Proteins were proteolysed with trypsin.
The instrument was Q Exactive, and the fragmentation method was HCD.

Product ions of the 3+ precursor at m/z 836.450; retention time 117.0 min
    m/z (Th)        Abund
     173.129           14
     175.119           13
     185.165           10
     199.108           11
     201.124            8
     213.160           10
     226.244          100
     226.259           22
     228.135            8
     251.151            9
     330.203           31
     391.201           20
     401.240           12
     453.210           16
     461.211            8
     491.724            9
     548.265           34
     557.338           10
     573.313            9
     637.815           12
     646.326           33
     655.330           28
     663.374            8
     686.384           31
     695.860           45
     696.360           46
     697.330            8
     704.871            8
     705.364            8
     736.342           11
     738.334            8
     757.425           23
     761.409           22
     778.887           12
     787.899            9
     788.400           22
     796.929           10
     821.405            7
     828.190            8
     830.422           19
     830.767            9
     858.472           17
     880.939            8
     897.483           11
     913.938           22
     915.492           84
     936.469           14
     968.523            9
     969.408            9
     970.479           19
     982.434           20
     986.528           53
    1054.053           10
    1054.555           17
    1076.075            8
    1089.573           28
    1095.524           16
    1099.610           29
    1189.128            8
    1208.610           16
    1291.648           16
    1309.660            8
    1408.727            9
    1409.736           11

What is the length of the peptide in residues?
It contains 24 residues.

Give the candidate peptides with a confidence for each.
HLSDPFGNNLLTVIAGTAERAPTL (prob. 0.99)

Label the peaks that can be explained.
  173.129 internal-LS-CO
  185.165 internal-VI-CO
  199.108 internal-PT
  201.124 internal-LS
  213.160 internal-VI
  228.135 internal-NL
  251.151 b_2+
  330.203 y_3+
  401.240 y_4+
  453.210 b_4+
  491.724 b_9++
  548.265 b_10++
  557.338 y_5+
  646.326 b_12-H2O++
  655.330 b_12++
  686.384 y_6+
  695.860 b_13-H2O++
  696.360 b_13-H2O++ 13C
  697.330 b_6+
  704.871 b_13++
  736.342 b_7-H2O+
  757.425 y_7+
  761.409 b_14++
  796.929 b_15++
  830.767 parent-NH3+++
  858.472 y_8+
  897.483 y_9-H2O+
  915.492 y_9+
  968.523 y_10-H2O+
  982.434 b_9+
  986.528 y_10+
  1054.053 b_20++
  1054.555 b_20++ 13C
  1089.573 b_21++
  1095.524 b_10+
  1099.610 y_11+
  1208.610 b_11+
  1291.648 b_12-H2O+
  1309.660 b_12+
  1408.727 b_13+
  1409.736 b_13+ 13C